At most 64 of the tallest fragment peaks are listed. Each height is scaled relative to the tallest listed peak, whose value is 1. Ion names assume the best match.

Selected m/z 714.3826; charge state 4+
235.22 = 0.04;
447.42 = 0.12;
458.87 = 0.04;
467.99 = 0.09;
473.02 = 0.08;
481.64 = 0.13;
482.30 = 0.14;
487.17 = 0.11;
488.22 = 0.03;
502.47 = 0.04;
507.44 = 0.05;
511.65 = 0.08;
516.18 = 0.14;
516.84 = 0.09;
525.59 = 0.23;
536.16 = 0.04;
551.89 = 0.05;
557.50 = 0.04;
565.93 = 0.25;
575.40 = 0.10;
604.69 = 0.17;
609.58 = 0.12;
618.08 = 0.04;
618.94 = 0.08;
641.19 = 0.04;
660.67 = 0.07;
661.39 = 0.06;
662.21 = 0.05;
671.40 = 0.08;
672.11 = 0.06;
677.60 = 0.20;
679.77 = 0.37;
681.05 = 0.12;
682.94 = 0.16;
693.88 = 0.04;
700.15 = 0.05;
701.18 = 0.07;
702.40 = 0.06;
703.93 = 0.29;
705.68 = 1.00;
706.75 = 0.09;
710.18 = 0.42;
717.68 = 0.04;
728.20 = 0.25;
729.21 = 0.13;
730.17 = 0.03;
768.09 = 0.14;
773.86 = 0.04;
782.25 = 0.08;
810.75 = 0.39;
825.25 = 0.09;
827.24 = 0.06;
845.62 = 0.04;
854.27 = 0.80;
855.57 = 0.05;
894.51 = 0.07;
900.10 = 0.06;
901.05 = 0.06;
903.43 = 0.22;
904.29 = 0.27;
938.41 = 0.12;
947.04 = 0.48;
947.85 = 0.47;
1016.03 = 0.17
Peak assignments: y4 at 536.16, y5++ at 447.42, y12++ at 810.75, y13++ at 854.27, y14++ at 903.43, y15++ at 947.04, y16++ at 1016.03, y16+++ at 677.60, b2 at 487.17, b5 at 728.20, b6 at 825.25, b7++ at 481.64, b8++ at 525.59, b13++ at 768.09, p-H2O++++ at 710.18, b2 M+1 at 488.22, b5 M+1 at 729.21
Hits:
* [TMT6plex]-EQPGSPHSVSGEILGQEK[TMT6plex]PTYR	confident, 99%
Formula: C119[13C]8H202N32[15N]2O40
Mass error: -0.5 ppm
Bonds covered: 10 of 21
From protein: Protein piccolo (Pclo, Q9QYX7)
Location: 2284-2305
Taxon: Mus musculus
Measured neutral mass: 2853.501 Da
Residues whose order the peaks leave open: E1-Q2, P3-S5, G11-I13, L14-E17, P19-R22

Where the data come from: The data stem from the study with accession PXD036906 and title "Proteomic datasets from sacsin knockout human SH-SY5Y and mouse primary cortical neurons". The sample under study is from Mus musculus. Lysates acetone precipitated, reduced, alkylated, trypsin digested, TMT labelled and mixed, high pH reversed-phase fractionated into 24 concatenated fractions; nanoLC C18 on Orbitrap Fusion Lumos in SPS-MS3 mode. Proteins were cut into peptides with trypsin. Fragmentation by CID. MS2 resolution: low (0.5 m/z tolerance).